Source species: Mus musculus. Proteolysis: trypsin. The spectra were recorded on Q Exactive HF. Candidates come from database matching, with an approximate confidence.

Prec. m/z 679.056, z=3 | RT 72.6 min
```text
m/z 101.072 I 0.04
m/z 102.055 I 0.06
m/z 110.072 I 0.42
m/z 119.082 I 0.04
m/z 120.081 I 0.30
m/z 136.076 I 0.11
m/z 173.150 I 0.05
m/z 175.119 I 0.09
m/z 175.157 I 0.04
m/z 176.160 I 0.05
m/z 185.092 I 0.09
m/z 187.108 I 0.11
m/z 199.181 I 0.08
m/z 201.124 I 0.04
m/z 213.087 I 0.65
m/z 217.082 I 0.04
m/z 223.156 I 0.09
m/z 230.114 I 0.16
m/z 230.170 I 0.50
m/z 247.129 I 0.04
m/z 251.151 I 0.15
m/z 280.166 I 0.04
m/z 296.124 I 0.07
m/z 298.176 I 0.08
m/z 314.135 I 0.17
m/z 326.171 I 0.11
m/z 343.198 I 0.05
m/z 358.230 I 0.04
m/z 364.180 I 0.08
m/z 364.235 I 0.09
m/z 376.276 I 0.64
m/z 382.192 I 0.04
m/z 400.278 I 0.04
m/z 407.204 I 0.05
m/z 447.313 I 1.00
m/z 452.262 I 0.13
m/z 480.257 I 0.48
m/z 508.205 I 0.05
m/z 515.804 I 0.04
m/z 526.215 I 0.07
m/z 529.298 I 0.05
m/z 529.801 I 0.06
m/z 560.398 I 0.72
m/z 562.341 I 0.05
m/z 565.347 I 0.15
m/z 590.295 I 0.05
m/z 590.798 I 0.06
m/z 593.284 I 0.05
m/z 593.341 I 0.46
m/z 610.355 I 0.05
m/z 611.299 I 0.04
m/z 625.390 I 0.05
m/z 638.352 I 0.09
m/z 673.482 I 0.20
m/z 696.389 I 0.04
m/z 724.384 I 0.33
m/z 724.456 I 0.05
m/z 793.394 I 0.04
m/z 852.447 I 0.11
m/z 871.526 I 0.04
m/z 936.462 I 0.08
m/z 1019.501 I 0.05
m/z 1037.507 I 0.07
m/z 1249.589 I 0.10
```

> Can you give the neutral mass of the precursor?
The expression (m/z − 1.00728) × 3 evaluates to 2034.146 Da.

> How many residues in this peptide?
It contains 16 residues.

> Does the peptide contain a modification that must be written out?
Yes. Modification(s): a TMT 6/10/11-plex tag on K16.

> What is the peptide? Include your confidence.
TQIHIMPDTPDIILAK(+229.16), confident, 99%

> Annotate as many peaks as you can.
{"y1+": 376.276, "y2+": 447.313, "y3+": 560.398, "y4+": 673.482, "b2+": 230.114, "b3+": 343.198, "b4+": 480.257, "b5+": 593.341, "b6+": 724.384, "b8+": 936.462, "b9+": 1037.507, "b11+": 1249.589, "b2-NH3+": 213.087, "b3-NH3+": 326.171, "b9-H2O+": 1019.501, "a4+": 452.262, "a5+": 565.347, "a6+": 696.389, "int. DT": 217.082, "int. IH-CO": 223.156, "int. IH": 251.151, "int. PDT-H2O": 296.124, "int. PDT": 314.135, "int. IHI": 364.235, "int. HIM": 382.192, "int. PDTPD": 526.215, "Imm-Q": 101.072, "Imm-H": 110.072, "tag ion": 230.170}

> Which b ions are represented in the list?
b2, b3, b4, b5, b6, b8, b9 and b11.